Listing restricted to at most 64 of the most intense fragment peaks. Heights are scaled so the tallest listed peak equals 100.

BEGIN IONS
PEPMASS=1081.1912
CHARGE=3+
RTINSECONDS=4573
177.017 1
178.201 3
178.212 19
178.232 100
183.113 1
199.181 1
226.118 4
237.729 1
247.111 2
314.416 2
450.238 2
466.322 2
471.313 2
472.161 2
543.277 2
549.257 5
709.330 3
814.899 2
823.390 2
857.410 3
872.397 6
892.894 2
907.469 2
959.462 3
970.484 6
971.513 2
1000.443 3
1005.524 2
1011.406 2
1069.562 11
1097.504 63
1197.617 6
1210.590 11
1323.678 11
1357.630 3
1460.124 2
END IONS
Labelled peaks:
internal PQ: 226.118
y(4): 450.238
y(9)++: 549.257
y(6): 709.330
b(15)++: 823.390
b(8): 857.410
y(7): 872.397
b(9): 970.484
y(8): 1000.443
b(10): 1069.562
y(9): 1097.504
b(11): 1197.617
y(10): 1210.590
y(11): 1323.678
b(12): 1357.630
Peptide call: KTGQQEGQLVQC(cam)SNSSSVLLPQYC(cam)VTSSR
Assignment confidence: 90%
Elemental formula: C133H221N41O49S2 | Monoisotopic mass: 3240.5503 Da | Precursor mass error: +0.4 ppm | Bonds covered: 13 of 28 | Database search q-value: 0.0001 | Order not fixed by the main ion series: K1-Q8, S13-S15, S16-V18, C24-V25, T26-R29

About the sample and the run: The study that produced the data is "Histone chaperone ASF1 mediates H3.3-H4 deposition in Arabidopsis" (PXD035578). The sample derives from Arabidopsis thaliana. Experimental condition: strain: Col-0; method: IP-MS, 140 min gradient, Orbitrap. The proteins were cleaved with trypsin. Precursors were fragmented using HCD.